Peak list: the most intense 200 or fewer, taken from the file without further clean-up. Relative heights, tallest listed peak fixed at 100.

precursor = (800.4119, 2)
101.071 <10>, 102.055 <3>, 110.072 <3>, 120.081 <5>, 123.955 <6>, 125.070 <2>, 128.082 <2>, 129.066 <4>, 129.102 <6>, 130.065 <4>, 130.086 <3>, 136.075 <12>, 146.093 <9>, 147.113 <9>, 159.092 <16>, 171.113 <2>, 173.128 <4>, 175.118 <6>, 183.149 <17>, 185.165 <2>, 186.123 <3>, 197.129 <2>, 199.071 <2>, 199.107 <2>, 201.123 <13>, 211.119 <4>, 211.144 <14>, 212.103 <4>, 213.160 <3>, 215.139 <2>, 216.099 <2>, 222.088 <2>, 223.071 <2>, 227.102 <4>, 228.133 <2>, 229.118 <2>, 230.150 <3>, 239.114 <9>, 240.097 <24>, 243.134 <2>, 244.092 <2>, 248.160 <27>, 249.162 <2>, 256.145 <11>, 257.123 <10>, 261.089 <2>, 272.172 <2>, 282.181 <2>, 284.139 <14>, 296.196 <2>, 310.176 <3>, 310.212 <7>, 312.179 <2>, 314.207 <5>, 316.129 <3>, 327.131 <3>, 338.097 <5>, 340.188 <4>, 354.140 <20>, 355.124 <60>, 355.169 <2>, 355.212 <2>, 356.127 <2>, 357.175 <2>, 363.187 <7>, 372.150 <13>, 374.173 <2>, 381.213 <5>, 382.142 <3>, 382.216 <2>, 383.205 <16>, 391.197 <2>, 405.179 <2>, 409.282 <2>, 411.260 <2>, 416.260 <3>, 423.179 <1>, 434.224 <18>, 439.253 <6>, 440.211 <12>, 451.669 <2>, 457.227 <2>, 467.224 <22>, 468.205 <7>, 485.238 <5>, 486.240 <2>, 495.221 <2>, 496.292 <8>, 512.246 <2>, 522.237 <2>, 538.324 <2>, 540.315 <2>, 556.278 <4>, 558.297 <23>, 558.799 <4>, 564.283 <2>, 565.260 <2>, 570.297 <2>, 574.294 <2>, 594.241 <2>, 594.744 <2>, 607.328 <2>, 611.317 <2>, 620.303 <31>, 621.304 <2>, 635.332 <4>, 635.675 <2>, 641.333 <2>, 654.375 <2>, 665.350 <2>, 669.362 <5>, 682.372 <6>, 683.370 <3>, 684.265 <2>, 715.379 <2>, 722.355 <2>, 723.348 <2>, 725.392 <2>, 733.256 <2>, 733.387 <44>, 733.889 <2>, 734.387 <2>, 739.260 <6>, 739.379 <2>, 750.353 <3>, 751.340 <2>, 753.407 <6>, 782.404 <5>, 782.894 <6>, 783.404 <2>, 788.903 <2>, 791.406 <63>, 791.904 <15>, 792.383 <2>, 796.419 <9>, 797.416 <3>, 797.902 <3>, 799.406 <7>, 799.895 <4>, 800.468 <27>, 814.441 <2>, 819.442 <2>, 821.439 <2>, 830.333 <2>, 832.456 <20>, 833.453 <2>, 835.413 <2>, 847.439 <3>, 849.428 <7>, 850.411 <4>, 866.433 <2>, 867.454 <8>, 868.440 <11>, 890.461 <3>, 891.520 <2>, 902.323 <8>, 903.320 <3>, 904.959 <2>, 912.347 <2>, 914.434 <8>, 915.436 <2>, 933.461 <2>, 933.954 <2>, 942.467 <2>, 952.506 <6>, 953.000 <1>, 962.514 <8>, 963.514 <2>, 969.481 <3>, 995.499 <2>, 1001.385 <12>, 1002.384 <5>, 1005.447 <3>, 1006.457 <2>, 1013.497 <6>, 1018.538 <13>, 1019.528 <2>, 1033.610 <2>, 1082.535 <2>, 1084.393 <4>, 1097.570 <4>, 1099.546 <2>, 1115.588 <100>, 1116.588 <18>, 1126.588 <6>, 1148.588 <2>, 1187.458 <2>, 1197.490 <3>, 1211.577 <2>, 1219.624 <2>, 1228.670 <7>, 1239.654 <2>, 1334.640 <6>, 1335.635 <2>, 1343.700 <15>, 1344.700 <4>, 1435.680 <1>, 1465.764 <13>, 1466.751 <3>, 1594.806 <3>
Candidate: QQDLPWVLWADTK
Assignment confidence: 99%
Runners-up: none close
Theoretical neutral mass: 1598.8093 Da
Cleavages seen: 11 of 12
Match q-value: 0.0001
Source protein: Glycosyltransferase (AXG93_673s1340, A0A176WIL1)
Protein positions: 200-212
Species: Marchantia polymorpha
Precursor neutral mass: 1598.809 Da
Residues whose order the peaks leave open: none
What each peak is: a1 at 101.071, y1-H2O at 129.102, y1-NH3 at 130.086, y1 at 147.113, W immonium at 159.092, int LP-CO at 183.149, int VL-CO at 185.165, int DL-CO at 201.123, int LP at 211.144, int VL at 213.160, int QD-CO at 216.099, int DL at 229.118, y2-H2O at 230.150, b2-H2O at 239.114, b2-NH3 at 240.097, int QD at 244.092, y2 at 248.160, y2 isotope at 249.162, int PW-CO at 256.145, b2 at 257.123, int PW at 284.139, b3-H2O at 354.140, b3-NH3 at 355.124, b3-NH3 isotope at 356.127, int QDL at 357.175, y3 at 363.187, b3 at 372.150, int PWV at 383.205, y4 at 434.224, b4-H2O at 467.224, b4-NH3 at 468.205, b4 at 485.238, b4 isotope at 486.240, int LPWV at 496.292, int DLPW at 512.246, y9^2+ at 558.297, y9^2+ isotope at 558.799, b5-NH3 at 565.260, y5 at 620.303, y5 isotope at 621.304, int PWVLW at 682.372, int PWVLW isotope at 683.370, y6-H2O at 715.379, y6 at 733.387, y6 isotope at 734.387, b6-H2O at 750.353, b6-NH3 at 751.340, int PWVLWA at 753.407, p-H2O^2+ at 791.406, p-H2O^2+ isotope at 791.904, y7-H2O at 814.441, y7 at 832.456, y7 isotope at 833.453, b7-H2O at 849.428, b7-NH3 at 850.411, b8-H2O at 962.514, b8-H2O isotope at 963.514, y8 at 1018.538, y9-H2O at 1097.570, y9 at 1115.588, y9 isotope at 1116.588, b9-H2O at 1148.588, b10-H2O at 1219.624, y10 at 1228.670, b11-H2O at 1334.640, b11-H2O isotope at 1335.635, y11 at 1343.700, y11 isotope at 1344.700

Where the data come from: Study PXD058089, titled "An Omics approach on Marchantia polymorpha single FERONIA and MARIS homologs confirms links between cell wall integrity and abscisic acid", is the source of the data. Species sampled: Marchantia polymorpha. The study compares Marchantia polymorpha knock-down mutants of the FERONIA homolog (Mpfer-1) and the MARIS homolog (Mpmri-1) with wild-type Tak-1 and Tak-2 by transcriptomics and proteomics. It asks how these cell wall integrity components regulate defense and abscisic acid responses. Recorded for this sample: run type: fraction series; material: thallus with rhizoids; pooled conditions: Tak-1, Tak-2, Mpfer-1, Mpmri-1; extract: strong cation exchange fractionation; fraction: SCX fraction 7. Proteins were cut into peptides with trypsin. Fragmentation was carried out by HCD, with Q Exactive Plus as the instrument.